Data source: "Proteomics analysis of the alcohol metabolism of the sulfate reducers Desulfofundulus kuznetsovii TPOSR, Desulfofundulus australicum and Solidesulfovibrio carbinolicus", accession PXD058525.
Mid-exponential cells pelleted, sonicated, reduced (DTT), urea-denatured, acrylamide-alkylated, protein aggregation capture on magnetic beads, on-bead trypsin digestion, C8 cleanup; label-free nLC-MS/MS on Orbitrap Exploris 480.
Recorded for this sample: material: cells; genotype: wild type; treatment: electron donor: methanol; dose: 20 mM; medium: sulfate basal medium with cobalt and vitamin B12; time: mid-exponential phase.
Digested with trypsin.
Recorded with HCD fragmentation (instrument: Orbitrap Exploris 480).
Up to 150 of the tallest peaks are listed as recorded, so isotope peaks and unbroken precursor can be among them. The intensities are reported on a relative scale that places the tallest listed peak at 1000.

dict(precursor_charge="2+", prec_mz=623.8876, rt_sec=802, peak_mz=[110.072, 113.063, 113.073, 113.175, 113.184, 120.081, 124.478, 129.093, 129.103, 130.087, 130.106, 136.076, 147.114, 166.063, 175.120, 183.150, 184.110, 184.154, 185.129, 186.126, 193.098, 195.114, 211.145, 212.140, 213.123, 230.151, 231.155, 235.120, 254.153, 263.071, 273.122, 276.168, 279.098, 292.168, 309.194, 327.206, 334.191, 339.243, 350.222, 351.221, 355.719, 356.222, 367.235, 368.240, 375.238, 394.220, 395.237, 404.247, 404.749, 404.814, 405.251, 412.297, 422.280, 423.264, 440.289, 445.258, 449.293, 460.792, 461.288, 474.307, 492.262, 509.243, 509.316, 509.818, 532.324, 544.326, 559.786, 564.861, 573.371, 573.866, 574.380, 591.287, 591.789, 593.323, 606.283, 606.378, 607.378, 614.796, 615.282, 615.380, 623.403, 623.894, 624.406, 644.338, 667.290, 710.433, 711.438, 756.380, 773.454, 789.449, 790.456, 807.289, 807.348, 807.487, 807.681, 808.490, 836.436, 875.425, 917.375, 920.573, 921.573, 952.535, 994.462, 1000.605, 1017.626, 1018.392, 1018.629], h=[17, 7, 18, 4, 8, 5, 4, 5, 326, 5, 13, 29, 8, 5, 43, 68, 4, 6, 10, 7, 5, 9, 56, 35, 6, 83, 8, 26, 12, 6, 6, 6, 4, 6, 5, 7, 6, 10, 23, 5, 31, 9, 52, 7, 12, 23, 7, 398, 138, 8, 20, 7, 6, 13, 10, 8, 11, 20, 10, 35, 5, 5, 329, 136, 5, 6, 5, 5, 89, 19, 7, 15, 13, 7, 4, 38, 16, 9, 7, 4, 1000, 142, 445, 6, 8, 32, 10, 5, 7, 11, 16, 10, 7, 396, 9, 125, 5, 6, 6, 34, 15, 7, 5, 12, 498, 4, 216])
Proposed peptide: TKPLPHVVVTR, 99%
Modifications: none
Formula: C57H99N17O14
Explained intensity: 55%
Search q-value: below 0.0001
Neutral mass: 1245.761 Da
Order not shown by the fragments: T1-K2
Explained peaks: 1017.626 y9; 404.247 y7²⁺; 807.487 y7; 509.316 y9²⁺; 1018.629 y9 13C; 404.749 y7²⁺ 13C; 509.818 y9²⁺ 13C; 808.490 y7 13C; 573.371 y5; 230.151 b2; 183.150 internal PL-CO; 211.145 internal PL; 175.120 y1; 212.140 b2-H2O; 474.307 y4; 920.573 y8; 710.433 y6; 355.719 y6²⁺; 235.120 internal PH; 405.251 y7²⁺ 13C2; 460.792 y8²⁺; 110.072 immonium H; 790.456 y7-NH3; 921.573 y8 13C; 423.264 b4-NH3; 375.238 y3; 1000.605 y9-NH3; 711.438 y6 13C; 339.243 internal KPL; 440.289 b4; 356.222 y6²⁺ 13C; 231.155 b2 13C; 445.258 internal PLPH; 327.206 b3; 412.297 a4; 544.326 internal PLPHV; 213.123 b2-NH3; 422.280 b4-H2O; 334.191 internal PHV; 184.154 internal PL-CO 13C; 276.168 y2; 532.324 internal PHVVV; 309.194 b3-H2O; 615.380 precursor-NH3²⁺